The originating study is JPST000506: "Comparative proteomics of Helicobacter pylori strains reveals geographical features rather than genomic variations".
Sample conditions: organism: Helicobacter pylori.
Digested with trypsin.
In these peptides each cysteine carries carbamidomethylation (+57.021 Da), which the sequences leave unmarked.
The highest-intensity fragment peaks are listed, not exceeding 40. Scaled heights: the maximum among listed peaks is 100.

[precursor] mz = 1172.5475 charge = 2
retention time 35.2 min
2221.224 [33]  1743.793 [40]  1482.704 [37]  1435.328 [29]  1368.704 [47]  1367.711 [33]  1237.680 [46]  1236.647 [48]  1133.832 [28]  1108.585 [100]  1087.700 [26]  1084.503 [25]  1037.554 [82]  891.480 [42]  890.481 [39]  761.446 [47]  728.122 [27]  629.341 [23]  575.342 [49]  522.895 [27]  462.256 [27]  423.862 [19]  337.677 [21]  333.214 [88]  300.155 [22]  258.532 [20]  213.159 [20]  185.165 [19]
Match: VLADMAM(+15.99)NDMQAFESVLESVK
Posterior probability: 0.75
Close rivals: VLADM(+15.99)AMNDMQAFESVLESVK (0.20)
Positional isomers that this scan does not fully resolve.
Source protein: Large ribosomal subunit protein bL20 (rplT, A0A0L0Q7E5)
Position in protein: 93-113
Species: Helicobacter pylori
Neutral mass: 2343.080 Da
Assigned peaks, taking the likeliest candidate:
- a2+, 185.165
- b2+, 213.159
- LAD internal, 300.155
- y3+, 333.214
- y4+, 462.256
- y5+, 575.342
- y7+, 761.446
- y8+, 890.481
- y8+ iso1, 891.480
- y9+, 1037.554
- y10+, 1108.585
- y11+, 1236.647
- y12+, 1367.711
- y12+ iso1, 1368.704
- y13+, 1482.704
- y15+, 1743.793